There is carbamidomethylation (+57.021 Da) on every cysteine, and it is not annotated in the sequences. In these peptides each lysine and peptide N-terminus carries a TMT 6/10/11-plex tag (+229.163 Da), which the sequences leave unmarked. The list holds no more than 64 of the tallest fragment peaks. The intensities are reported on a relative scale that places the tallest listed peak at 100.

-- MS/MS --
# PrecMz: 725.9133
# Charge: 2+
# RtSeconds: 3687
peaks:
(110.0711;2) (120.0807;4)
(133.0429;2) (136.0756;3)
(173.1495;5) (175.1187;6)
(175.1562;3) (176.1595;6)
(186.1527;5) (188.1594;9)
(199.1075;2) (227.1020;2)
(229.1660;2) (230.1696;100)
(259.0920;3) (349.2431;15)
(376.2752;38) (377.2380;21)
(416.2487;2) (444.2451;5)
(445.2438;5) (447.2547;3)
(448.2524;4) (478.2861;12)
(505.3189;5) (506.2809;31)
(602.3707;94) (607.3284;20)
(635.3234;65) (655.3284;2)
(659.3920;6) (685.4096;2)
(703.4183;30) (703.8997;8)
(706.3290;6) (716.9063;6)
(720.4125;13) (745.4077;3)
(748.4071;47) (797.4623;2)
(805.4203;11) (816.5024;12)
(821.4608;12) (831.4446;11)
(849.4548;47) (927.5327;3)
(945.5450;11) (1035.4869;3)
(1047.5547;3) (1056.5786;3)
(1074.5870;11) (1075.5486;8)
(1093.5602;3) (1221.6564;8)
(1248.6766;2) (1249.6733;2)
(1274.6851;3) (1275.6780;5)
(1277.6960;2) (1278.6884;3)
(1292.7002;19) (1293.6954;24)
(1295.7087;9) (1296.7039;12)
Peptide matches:
  FEELTPEK (near certain, 99%)
Mods: only the fixed ones
Precursor error: -0.0 ppm
Bonds covered: 7 of 7
Measured neutral mass: 1449.812 Da
Stretches of unproven order: none
Peak identities: 230.1696: cleaved tag; 602.3707: y3; 635.3234: b3; 748.4071: b4; 849.4548: b5; 376.2752: y1; 506.2809: b2; 703.4183: y4; 377.2380: b1; 607.3284: a3; 349.2431: a1; 720.4125: a4; 816.5024: y5; 478.2861: a2; 821.4608: a5; 831.4446: b5-18; 945.5450: y6; 1074.5870: y7; 1075.5486: b7; 716.9063: parent-18(2+); 505.3189: y2; 120.0807: imm(F); 259.0920: EE internal; 1056.5786: y7-18; 927.5327: y6-18; 1047.5547: a7; 685.4096: y4-18; 199.1075: TP internal; 227.1020: PE internal

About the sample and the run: Organism(s): Drosophila melanogaster. Sample conditions: material: embryos; time: 18-24 h after egg laying; extract: anti-HA immunoprecipitation; mixed conditions: BRWD3-HA IP and Oregon-R control IP, 3 replicates each. The digestion used trypsin. How were the spectra acquired? On Orbitrap Fusion, using HCD.